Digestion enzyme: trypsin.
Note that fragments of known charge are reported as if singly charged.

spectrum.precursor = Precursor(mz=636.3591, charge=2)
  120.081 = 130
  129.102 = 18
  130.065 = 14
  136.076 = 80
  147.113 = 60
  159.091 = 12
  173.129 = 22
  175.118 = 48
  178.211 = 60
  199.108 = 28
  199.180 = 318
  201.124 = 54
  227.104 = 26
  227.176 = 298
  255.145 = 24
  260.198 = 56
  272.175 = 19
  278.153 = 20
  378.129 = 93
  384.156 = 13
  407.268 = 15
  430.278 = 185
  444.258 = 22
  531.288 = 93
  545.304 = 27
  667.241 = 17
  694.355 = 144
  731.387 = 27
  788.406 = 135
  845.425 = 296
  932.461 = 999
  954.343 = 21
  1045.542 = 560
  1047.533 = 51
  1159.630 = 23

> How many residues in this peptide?
It contains 12 residues.

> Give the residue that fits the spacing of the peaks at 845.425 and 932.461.
The match is serine (S): gap 87.036, residue mass 87.032.

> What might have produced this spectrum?
LLISGGWDGVVR
Est. probability: 99%

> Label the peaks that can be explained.
159.091 = imm. W, 173.129 = internal-IS-CO, 175.118 = y1, 199.180 = a2, 201.124 = internal-IS, 227.176 = b2, 430.278 = y4, 545.304 = y5, 731.387 = y6, 788.406 = y7, 845.425 = y8, 932.461 = y9, 1045.542 = y10

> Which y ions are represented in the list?
y1, y4, y5, y6, y7, y8, y9 and y10.